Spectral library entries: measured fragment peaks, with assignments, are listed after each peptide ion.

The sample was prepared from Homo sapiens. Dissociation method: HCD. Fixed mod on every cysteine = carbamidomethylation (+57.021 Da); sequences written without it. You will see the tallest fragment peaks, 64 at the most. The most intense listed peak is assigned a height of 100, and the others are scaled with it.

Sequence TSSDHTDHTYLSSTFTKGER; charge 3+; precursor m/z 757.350
110.071 38 immonium H
120.080 11 immonium F
129.102 55
136.076 45 immonium Y
159.092 25
161.092 28 a2
175.119 24 y1
185.128 10
189.086 21 b2
237.122 9
240.133 9
244.165 17
361.182 20 y3
369.198 9 y6^2
371.206 9
419.722 9 y7^2
427.171 12
441.173 22 b8^2
463.237 11 y8^2
468.689 10
469.683 16
473.683 11
477.696 8
482.691 52 b9-H2O^2
489.279 16 y4
491.697 55 b9^2
500.208 9
506.754 11 y9^2
537.212 8
550.221 18
551.211 14
555.214 9
559.230 29
563.296 12 y10^2
564.223 39 b10-H2O^2
573.226 44 b10^2
590.324 33 y5
597.244 12
597.363 10
620.763 13 b11-H2O^2
626.288 39
629.770 20 b11^2
664.281 17 b12-H2O^2
665.862 13
673.282 16 b12^2
694.652 11 y18^3
737.399 30 y6
739.340 9
740.317 10
744.277 12 b7
745.347 16
751.347 38 precursor-H2O^3
821.385 9 y14^2
838.442 26 y7
872.414 8
881.333 14 b8
925.474 38 y8
926.465 14
940.445 14 y16^2
964.376 8 b9-H2O
1012.503 100 y9
1041.464 9 y18^2
1125.593 38 y10
1288.652 20 y11
Est. probability: 99%